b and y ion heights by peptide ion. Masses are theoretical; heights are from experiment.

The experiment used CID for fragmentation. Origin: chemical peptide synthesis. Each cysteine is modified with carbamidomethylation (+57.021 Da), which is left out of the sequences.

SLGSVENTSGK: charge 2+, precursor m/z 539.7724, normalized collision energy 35
201.123	19	b2
204.134	2	y2
258.145	5	b3
291.166	4	y3
345.177	6	b4
367.688	2	y7++
392.214	4	y4
411.204	1	y8++
439.714	16	y9++
444.245	9	b5
496.256	7	y10++
506.257	10	y5
573.288	2	b6
635.299	42	y6
687.331	2	b7
734.368	23	y7
788.378	2	b8
821.400	11	y8
875.411	2	b9
878.421	100	y9
932.432	2	b10

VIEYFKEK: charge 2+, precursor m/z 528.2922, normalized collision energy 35
213.160	19	b2
276.155	3	y2
342.202	7	b3
357.695	1	y5++
404.250	5	y3
422.216	13	y6++
478.758	34	y7++
505.266	7	b4
551.319	13	y4
652.334	4	b5
714.382	33	y5
780.429	2	b6
843.425	100	y6
909.472	5	b7
956.509	4	y7

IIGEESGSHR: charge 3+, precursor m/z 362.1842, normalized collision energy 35
200.109	3	y3++
227.175	14	b2
228.619	2	y4++
272.135	3	y5++
336.657	2	y6++
429.689	100	y8++
456.231	2	y4
486.231	14	y9++
543.263	2	y5

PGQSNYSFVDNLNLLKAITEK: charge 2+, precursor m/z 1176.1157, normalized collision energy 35
370.172	3	b4
377.203	14	y3
484.215	8	b5
490.287	12	y4
561.324	29	y5
628.882	5	y11++
647.278	19	b6
686.396	1	y12++
689.419	26	y6
734.310	8	b7
802.503	20	y7
809.464	2	y14++
852.980	2	y15++
881.379	10	b8
895.957	2	b16++
915.587	13	y8
931.476	14	b17++
934.512	3	y16++
980.447	24	b9
988.018	15	b18++
991.533	8	y17++
1029.630	34	y9
1035.049	22	y18++
1038.542	4	b19++
1095.474	92	b10
1099.079	11	y19++
1103.063	23	b20++
1127.589	14	y20++
1142.714	15	y10
1209.517	9	b11
1256.757	100	y11
1322.601	12	b12
1371.784	55	y12
1436.644	9	b13
1470.853	40	y13
1549.728	13	b14
1617.921	25	y14
1662.812	16	b15
1704.953	43	y15
1790.907	15	b16
1861.944	8	b17
1868.016	12	y16
1975.028	22	b18
1982.059	5	y17

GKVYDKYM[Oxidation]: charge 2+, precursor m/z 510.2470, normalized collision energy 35
166.053	3	y1
186.124	40	b2
285.192	25	b3
286.623	4	y4++
329.117	8	y2
417.689	2	y6++
427.724	3	b7++
448.255	16	b4
457.212	22	y3
481.736	6	y7++
563.282	11	b5
572.238	24	y4
691.377	5	b6
735.302	100	y5
834.370	91	y6
854.441	9	b7

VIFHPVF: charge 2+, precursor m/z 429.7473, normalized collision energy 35
166.086	9	y1
213.160	31	b2
347.208	7	b6++
362.207	9	y3
380.213	1	y6++
497.287	5	b4
499.266	2	y4
646.335	100	y5
693.408	19	b6
759.419	5	y6

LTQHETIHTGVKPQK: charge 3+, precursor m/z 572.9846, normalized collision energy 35
215.139	5	b2
372.224	14	y3
379.232	14	y7++
447.761	19	y8++
480.749	57	b8++
500.319	5	y4
531.272	43	b9++
554.827	86	y10++
609.299	19	b5
619.349	24	y11++
656.409	33	y6
673.365	10	b12++
687.878	100	y12++
751.907	38	y13++
757.457	57	y7
785.920	43	b14++
802.431	10	y14++
823.431	19	b7
960.490	10	b8

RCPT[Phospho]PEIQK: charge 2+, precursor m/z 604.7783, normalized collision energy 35
259.153	2	y4++
275.171	8	y2
298.107	1	b4++
317.139	19	b2
388.255	25	y3
411.154	1	b6++
467.696	8	b7++
517.298	2	y4
526.728	3	y8++
531.726	4	b8++
595.206	46	b4
614.351	100	y5
795.365	3	y6
821.301	17	b6
892.418	15	y7
934.385	16	b7
1062.444	17	b8

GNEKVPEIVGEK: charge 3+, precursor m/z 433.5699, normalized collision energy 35
147.113	4	y1
172.072	9	b2
216.626	12	y4++
264.642	1	b5++
273.168	18	y5++
276.155	4	y2
301.114	4	b3
313.169	5	b6++
333.177	51	y3
377.690	24	b7++
386.216	100	y7++
483.766	17	b9++
499.798	20	y9++
512.277	3	b10++
528.278	35	b5
545.329	32	y5
564.319	40	y10++
576.798	1	b11++
674.372	5	y6
754.373	19	b7
771.425	7	y7
867.457	9	b8

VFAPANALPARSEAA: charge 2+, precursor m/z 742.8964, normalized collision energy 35
247.144	5	b2
318.181	5	b3
415.234	1	b4
443.243	1	y9++
486.271	2	b5
533.268	4	y5
554.817	4	b11++
584.309	100	y12++
598.333	3	b12++
600.314	4	b6
604.305	2	y6
619.828	48	y13++
662.854	20	b13++
671.351	11	b7
693.362	4	y14++
698.373	58	b14++
701.358	83	y7
784.435	23	b8
814.442	22	y8
881.488	1	b9
885.479	8	y9
952.525	2	b10
999.522	8	y10
1070.559	3	y11
1108.626	4	b11
1167.612	26	y12
1195.658	1	b12
1238.649	6	y13
1324.701	1	b13

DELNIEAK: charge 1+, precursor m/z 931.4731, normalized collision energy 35
347.193	22	y3
358.161	19	b3
460.277	23	y4
472.204	42	b4
574.320	24	y5
585.288	64	b5
687.404	80	y6
714.330	37	b6
785.368	29	b7
816.446	100	y7

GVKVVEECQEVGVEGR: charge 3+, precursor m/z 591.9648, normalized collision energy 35
230.629	2	y4++
232.140	5	y2
285.192	2	b3
308.674	6	y6++
361.183	17	y3
384.261	2	b4
437.225	4	y8++
451.226	2	b8++
460.251	17	y4
483.329	16	b5
515.255	7	b9++
517.273	100	y5
579.777	31	b10++
581.761	12	y10++
612.372	8	b6
616.341	27	y6
629.311	80	b11++
646.283	15	y11++
657.822	13	b12++
695.817	2	y12++
707.356	25	b13++
741.414	7	b7
745.384	21	y7
771.877	19	b14++
800.388	3	b15++
809.399	3	y14++
873.442	4	y8
901.445	3	b8
1029.503	2	b9
1158.546	4	b10